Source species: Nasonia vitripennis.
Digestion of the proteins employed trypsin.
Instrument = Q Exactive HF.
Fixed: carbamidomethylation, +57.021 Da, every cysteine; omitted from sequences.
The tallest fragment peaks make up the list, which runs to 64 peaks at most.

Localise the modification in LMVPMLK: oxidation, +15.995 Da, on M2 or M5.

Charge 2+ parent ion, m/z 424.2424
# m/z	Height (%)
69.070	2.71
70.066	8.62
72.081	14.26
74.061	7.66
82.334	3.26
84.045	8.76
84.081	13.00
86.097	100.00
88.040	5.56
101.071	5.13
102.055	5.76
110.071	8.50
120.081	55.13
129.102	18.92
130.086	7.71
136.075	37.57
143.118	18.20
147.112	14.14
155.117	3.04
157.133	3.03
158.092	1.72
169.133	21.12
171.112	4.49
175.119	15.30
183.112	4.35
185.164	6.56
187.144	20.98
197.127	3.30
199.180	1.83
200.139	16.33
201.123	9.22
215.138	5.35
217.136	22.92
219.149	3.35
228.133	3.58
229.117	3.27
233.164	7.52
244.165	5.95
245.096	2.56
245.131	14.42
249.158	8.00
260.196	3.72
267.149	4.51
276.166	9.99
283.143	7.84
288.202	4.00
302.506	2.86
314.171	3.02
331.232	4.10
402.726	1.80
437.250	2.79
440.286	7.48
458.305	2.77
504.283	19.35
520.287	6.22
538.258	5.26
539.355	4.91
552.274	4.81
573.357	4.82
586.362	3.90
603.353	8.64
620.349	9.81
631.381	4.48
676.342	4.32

Position of the modification: M5. Written out: LMVPM[Oxidation]LK. M5 accounts for b2 at 245.131, y4 at 504.283 and y5 at 603.353, which M2 cannot do.

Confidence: strong, 95%
Fragment ions: 147.112 y1; 260.196 y2; 504.283 y4; 603.353 y5; 245.131 b2; 129.102 y1-H2O; 130.086 y1-NH3; 440.286 y4-CH4SO; 539.355 y5-CH4SO; 217.136 a2; 70.066 P immonium; 72.081 V immonium; 84.081 K-NH3 immonium; 86.097 L/I immonium